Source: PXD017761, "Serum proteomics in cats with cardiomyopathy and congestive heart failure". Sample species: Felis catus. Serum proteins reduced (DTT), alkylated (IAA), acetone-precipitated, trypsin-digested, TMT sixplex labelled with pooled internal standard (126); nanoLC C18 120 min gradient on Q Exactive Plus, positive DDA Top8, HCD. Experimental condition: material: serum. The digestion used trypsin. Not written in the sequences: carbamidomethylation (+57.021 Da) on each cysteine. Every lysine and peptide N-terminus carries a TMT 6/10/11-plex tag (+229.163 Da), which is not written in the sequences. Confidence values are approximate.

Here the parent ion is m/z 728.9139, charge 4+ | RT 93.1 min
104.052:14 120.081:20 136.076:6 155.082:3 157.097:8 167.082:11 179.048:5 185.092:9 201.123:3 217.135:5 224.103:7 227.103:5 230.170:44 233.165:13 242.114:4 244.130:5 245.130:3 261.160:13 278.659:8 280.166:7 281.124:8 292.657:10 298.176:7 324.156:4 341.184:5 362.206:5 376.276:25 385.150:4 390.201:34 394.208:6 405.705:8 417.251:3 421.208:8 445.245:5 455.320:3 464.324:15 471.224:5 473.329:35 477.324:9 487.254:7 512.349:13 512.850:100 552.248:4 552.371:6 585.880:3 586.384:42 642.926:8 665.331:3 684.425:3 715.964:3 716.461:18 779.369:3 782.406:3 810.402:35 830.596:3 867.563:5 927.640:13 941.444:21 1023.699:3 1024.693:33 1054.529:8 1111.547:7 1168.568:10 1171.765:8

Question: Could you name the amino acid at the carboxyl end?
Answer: Lysine, i.e. K.

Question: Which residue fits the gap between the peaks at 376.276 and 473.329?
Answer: Gap: 97.053 | Match: proline (P) | Residue mass: 97.053

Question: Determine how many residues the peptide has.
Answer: Length: 20 residues.

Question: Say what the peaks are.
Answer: y(1)+ +K = 376.28, y(2)+ +P = 473.33, y(4)+ +PK = 927.64, y(4)++ = 464.32, y(5)+ +P = 1024.69, y(5)++ = 512.85, y(6)+ +F = 1171.77, y(6)++ = 586.38, y(7)++ +I = 642.93, y(8)++ +F = 716.46, b(1)+ +C = 390.20, b(2)+ +P = 487.25, b(5)+ +PPE = 810.40, b(6)+ +M = 941.44, b(7)+ +L = 1054.53, b(8)+ +G = 1111.55, b(9)+ +G = 1168.57, y(2)-H2O+ = 455.32, a(1)+ = 362.21, a(5)+ = 782.41, int(SI) = 201.12, int(ML-CO) = 217.14, int(PE) = 227.10, int(IF-CO) = 233.17, int(ML) = 245.13, int(IF) = 261.16, int(PPE) = 324.16, int(LGGP[Oxidation]) = 341.18, int(PPPE) = 421.21, int(PEML) = 471.22, int(PPPEM) = 552.25, int(PPK) = 552.37, int(PPPEML) = 665.33, imm(M) = 104.05, imm(F) = 120.08, cleaved tag = 230.17

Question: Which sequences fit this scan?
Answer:
* CPPPEMLGGP[Oxidation]SIFIFPPKPK (prob. 99%)